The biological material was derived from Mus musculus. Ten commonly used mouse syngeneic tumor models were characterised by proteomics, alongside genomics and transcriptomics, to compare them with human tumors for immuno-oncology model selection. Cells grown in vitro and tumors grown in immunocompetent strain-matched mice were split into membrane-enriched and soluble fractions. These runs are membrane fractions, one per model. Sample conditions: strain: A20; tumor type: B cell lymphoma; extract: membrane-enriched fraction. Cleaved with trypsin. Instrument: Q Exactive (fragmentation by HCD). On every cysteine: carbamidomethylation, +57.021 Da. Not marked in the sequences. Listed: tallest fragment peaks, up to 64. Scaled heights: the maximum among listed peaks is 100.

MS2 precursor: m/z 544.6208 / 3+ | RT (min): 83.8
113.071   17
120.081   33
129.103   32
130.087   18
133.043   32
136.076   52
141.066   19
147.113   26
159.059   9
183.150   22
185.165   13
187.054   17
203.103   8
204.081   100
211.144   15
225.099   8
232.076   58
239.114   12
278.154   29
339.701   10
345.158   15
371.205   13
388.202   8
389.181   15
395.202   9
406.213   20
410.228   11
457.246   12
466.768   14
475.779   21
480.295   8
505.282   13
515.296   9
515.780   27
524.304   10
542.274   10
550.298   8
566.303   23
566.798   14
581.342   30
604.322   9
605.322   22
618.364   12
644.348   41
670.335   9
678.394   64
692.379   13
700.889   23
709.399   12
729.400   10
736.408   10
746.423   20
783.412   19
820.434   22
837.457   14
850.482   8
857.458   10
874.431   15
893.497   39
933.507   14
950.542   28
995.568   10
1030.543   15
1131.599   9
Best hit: CAIGVTHFQLVQMK
Confidence: 0.99
Monoisotopic mass: 1630.8324 Da | Precursor mass error: +5.0 ppm | Backbone bonds with an ion: 12 of 13 | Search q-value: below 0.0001 | Protein: Golgi apparatus protein 1 (Glg1, Q61543) | Residues: 730-743 | Protein's organism: Mus musculus | Order taken from the database: G4-V5
Peak assignments: 147.113: y_1; 278.154: y_2; 406.213: y_3; 505.282: y_4; 618.364: y_5; 746.423: y_6; 893.497: y_7; 1030.543: y_8; 515.780: y_8++; 1131.599: y_9; 566.303: y_9++; 644.348: y_11++; 700.889: y_12++; 736.408: y_13++; 232.076: b_2; 345.158: b_3; 129.103: y_1-H2O; 130.087: y_1-NH3; 388.202: y_3-H2O; 389.181: y_3-NH3; 729.400: y_6-NH3; 692.379: y_12-NH3++; 133.043: a_1; 204.081: a_2; 239.114: TH internal; 395.202: GVTH internal; 120.081: immonium F
Likely co-fragmented peptide: QLVRPDQLPIYTAPPLHSK [z=4] - 371.205: y_3; 581.342: y_5; 678.394: y_6; 709.399: b_6; 837.457: b_7; 850.482: y_8; 950.542: b_8